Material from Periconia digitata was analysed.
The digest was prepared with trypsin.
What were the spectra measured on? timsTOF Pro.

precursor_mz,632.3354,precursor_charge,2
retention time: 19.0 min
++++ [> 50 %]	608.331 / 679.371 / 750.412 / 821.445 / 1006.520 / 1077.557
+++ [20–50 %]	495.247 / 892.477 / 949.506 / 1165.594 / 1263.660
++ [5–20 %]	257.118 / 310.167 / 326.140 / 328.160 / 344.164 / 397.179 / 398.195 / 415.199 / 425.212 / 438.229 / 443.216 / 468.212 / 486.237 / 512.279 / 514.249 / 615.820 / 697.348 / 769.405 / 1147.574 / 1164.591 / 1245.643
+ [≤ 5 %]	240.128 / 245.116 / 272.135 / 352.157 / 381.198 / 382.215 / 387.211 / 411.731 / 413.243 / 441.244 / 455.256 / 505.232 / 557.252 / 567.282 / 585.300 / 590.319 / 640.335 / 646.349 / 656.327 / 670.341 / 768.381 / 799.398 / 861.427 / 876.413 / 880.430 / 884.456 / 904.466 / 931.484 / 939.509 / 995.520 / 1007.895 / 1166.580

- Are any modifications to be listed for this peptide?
  Modifications to report: none.

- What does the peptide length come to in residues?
  15 residues in total.

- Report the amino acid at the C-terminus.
  Lysine, i.e. K.

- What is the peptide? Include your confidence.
  VSAGGAAAAIGGAYK, secure, 99%

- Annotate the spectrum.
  {"310.167": "y2", "438.229": "y4", "495.247": "y5", "608.331": "y6", "679.371": "y7", "750.412": "y8", "821.445": "y9", "892.477": "y10", "949.506": "y11", "1006.520": "y12", "1077.557": "y13", "1164.591": "y14", "443.216": "b6", "514.249": "b7", "585.300": "b8", "656.327": "b9", "769.405": "b10", "1147.574": "y14-17", "240.128": "b3-18", "425.212": "b6-18", "567.282": "b8-18", "1263.660": "prec", "1165.594": "y14+i"}

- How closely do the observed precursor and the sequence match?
  Since the calculated m/z is 632.3382, the error works out to -4.5 ppm.

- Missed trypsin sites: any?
  The peptide contains none.